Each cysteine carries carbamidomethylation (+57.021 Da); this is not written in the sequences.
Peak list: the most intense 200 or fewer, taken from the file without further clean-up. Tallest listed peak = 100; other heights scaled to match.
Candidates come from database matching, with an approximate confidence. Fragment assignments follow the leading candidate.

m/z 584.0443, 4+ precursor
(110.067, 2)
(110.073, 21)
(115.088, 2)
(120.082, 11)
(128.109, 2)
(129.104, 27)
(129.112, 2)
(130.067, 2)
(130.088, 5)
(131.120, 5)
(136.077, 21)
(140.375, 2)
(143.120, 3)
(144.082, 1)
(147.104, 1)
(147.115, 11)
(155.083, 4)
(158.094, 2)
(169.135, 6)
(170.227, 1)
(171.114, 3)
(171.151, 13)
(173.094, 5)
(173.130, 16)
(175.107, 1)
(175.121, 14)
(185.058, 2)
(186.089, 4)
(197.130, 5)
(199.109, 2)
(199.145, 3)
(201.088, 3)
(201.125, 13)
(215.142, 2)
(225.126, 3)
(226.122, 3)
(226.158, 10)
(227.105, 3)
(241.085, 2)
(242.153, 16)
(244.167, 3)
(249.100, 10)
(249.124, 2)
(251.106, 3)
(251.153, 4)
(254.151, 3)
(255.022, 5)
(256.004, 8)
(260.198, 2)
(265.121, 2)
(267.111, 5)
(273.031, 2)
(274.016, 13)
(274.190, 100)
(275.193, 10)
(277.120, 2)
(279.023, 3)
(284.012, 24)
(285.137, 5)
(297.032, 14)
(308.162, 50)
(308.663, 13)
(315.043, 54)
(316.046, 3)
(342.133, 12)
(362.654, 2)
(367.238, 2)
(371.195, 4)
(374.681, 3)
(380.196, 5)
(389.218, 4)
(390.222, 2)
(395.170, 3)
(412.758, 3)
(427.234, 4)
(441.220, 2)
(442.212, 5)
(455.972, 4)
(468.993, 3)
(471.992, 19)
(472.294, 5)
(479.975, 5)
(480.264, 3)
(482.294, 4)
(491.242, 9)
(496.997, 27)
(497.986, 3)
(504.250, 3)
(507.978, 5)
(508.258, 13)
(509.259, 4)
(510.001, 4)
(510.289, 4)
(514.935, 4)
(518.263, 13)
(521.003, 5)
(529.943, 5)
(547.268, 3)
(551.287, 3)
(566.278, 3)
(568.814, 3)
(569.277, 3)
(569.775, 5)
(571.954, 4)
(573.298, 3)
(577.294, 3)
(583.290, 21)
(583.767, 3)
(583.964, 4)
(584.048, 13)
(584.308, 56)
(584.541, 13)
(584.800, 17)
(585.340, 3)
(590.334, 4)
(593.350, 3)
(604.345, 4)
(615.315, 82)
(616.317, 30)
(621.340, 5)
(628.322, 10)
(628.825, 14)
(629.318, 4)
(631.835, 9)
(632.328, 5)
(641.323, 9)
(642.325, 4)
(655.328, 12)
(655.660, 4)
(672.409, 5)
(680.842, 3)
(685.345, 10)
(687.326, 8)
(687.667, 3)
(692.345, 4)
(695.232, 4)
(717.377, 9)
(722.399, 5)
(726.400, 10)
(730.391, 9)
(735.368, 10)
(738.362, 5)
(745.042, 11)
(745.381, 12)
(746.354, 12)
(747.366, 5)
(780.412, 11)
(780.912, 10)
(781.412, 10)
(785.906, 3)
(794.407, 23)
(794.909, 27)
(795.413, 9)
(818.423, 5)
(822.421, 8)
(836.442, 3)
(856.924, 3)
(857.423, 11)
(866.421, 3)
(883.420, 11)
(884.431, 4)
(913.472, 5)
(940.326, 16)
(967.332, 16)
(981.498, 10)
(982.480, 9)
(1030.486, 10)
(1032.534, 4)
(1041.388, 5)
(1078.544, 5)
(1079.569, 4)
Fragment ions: y1 175.12, y2 274.19, y3 389.22, y4 518.26, y5 615.32, y5^2+ 308.16, y6 746.35, y7 883.42, y7^2+ 442.21, y8 1030.49, y10^2+ 628.32, y11^2+ 685.35, y14^2+ 856.92, y15^2+ 913.47, b2 242.15, b3 371.20, b4 508.26, b5 621.34, b6 722.40, b7 836.44, b9 1078.54, b13^2+ 794.41, b13^3+ 529.94, b17^3+ 687.33, y1-NH3 158.09, b2-NH3 225.13, b7-H2O 818.42, b12-NH3^2+ 717.38, b13-NH3^2+ 785.91, a4 480.26, a5 593.35, prec^4+ 584.05, internal PED 342.13, internal EHI 380.20, internal QEH 395.17, internal PKFH 510.29, immonium H 110.07, immonium F 120.08, y2 iso1 275.19, y5^2+ iso1 308.66, y3 iso1 390.22, b4 iso1 509.26, y5 iso1 616.32, y10^2+ iso1 628.83, b13^2+ iso1 794.91, b13^2+ iso2 795.41, y7 iso1 884.43
Candidate sequences:
  IQEHITNQNPKFHMPEDVR (prob. 99%)
PTMs: none
Precursor error: +4.2 ppm
Protein match: Carbohydrate sulfotransferase 9 (CHST9, Q7L1S5)
Location: 73-91
Order not shown by the fragments: I1-Q2, P10-K11

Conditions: Source organism: Homo sapiens. The proteins had been digested by trypsin. The fragmentation method was HCD.